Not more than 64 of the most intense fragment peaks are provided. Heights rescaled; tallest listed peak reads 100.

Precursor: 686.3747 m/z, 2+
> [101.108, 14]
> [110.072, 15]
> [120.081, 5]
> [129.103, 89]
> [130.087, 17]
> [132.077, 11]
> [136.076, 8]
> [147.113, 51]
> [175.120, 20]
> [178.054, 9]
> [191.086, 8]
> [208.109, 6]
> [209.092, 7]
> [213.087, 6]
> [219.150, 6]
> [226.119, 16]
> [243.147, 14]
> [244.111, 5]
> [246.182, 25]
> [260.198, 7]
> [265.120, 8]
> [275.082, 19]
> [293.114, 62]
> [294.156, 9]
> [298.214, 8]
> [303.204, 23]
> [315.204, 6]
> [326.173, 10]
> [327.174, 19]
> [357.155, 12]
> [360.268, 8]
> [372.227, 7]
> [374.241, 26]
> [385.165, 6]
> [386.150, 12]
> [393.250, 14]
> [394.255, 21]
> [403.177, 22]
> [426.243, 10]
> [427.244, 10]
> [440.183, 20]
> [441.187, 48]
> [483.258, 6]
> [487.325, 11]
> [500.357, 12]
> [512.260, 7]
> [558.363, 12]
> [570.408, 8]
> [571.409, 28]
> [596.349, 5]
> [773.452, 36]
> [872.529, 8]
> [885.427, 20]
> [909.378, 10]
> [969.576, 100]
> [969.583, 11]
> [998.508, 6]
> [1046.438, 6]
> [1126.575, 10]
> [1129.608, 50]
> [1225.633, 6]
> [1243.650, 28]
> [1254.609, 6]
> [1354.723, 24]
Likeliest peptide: KNC(cam)PVSQALAGVK (99%)
From protein: Peroxiredoxin OsmC (osmC, A0ABY3Z6D7) | Residues: 121-133 | Species: Streptomyces rimosus | Observed mass: 1370.735 Da
Ion assignments:
147.113  y1
246.182  y2
303.204  y3
374.241  y4
487.325  y5
558.363  y6
773.452  y8
872.529  y9
969.576  y10
1129.608  y11
1243.650  y12
243.147  b2
403.177  b3
885.427  b8
998.508  b9
1126.575  b11
1225.633  b12
129.103  y1-H2O
130.087  y1-NH3
226.119  b2-NH3
385.165  b3-H2O
386.150  b3-NH3
101.108  a1
275.082  int(NC(cam))
483.258  int(PVSQA)

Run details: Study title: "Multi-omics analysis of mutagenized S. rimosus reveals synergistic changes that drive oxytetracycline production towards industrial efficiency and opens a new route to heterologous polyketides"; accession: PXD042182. Biological source: Streptomyces rimosus subsp. rimosus. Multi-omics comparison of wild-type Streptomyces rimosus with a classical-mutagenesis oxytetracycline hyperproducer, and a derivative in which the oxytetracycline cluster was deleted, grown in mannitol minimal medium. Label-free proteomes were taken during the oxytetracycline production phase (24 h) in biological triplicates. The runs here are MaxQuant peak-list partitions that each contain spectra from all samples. Sample conditions: material: cells. Proteins were digested with trypsin. The mass spectrometer used for acquisition was Q Exactive HF. Where isotope peaks gave a fragment's charge, it was converted to its singly charged m/z.